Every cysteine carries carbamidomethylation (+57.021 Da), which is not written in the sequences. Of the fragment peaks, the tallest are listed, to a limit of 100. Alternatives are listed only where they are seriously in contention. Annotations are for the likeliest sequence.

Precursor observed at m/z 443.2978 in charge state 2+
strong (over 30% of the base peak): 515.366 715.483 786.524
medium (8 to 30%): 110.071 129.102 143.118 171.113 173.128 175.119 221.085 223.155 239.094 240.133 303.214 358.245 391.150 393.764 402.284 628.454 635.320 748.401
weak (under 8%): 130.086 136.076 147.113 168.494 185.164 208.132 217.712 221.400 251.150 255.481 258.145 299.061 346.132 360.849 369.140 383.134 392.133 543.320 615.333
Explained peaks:
* 175.12 = y1
* 303.21 = y2
* 402.28 = y3
* 515.37 = y4
* 628.45 = y5
* 715.48 = y6
* 358.25 = y6++
* 786.52 = y7
* 393.76 = y7++
* 171.11 = b2
* 258.15 = b3
* 240.13 = b3-H2O
* 143.12 = a2
Suggested sequence: VASLLVKR, probability 99%
Theoretical neutral mass: 884.5807 Da; Precursor error: +0.4 ppm; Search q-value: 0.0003; Measured neutral mass: 884.581 Da

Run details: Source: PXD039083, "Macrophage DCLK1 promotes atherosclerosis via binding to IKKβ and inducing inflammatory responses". This one is from Homo sapiens. Conditions of this sample: strain: HEK293T; material: cell lysate immunoprecipitate; genotype: Flag-DCLK1 overexpression; extract: co-immunoprecipitation. Proteins were cut into peptides with trypsin. Instrument used: Q Exactive Plus. Fragmentation used: HCD.